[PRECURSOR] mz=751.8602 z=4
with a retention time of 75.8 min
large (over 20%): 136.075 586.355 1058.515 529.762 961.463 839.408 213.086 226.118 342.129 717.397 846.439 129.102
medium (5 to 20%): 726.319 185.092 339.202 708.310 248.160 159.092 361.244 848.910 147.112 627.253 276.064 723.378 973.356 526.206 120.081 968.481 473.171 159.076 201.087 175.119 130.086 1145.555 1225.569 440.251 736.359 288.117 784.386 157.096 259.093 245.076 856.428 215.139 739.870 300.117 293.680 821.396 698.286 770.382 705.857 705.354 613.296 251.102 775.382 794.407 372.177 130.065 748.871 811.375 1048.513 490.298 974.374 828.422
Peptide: DC[Carbamidomethyl]IHTVLKEELASAEYSPDEMPQLTK - 0.99
Mods: carbamidomethylation on C2 | Chemical formula: C129H206N32O46S2 | Calculated monoisotopic mass: 3003.4205 Da | Error: -2.9 ppm | Bond coverage: 19 of 25 | Source protein: Dynein light chain Tctex-type protein 2B (Dynlt2b, Q9CQ66) | Location: 48-73 | Taxon: Mus musculus | Neutral mass: 3003.412 Da
Assignments: 136.075 -> imm. Y, 586.355 -> y5, 1058.515 -> y9, 529.762 -> y9^2, 961.463 -> y8, 839.408 -> b7, 213.086 -> internal PD, 226.118 -> internal PQ, 342.129 -> internal PDE, 717.397 -> y6, 846.439 -> y7, 129.102 -> y1-18, 726.319 -> b6, 185.092 -> internal SP, 339.202 -> internal PQL, 708.310 -> b6-18, 248.160 -> y2, 361.244 -> y3, 848.910 -> b15^2, 147.112 -> y1, 627.253 -> b5, 276.064 -> b2, 526.206 -> b4, 473.171 -> internal PDEM, 159.076 -> internal AS, 201.087 -> internal AE, 130.086 -> y1-17, 1145.555 -> y10, 440.251 -> internal PQLT, 288.117 -> internal SAE, 784.386 -> b14^2, 157.096 -> internal SP-28, 259.093 -> internal EE, 245.076 -> internal DE, 215.139 -> internal LT, 739.870 -> b13-18^2, 300.117 -> internal SPD, 293.680 -> y5^2, 821.396 -> b7-18, 705.857 -> b12^2 M+1, 705.354 -> b12^2, 613.296 -> b10^2, 251.102 -> internal YS, 775.382 -> b14-18^2, 372.177 -> internal EEL, 748.871 -> b13^2, 828.422 -> y7-18

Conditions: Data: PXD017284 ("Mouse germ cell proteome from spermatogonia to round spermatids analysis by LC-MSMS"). This one is from Mus musculus. Sample conditions: material: male germ cells; time: round spermatids; fraction: fraction 1. The protease here was trypsin. Acquisition: HCD on Q Exactive HF.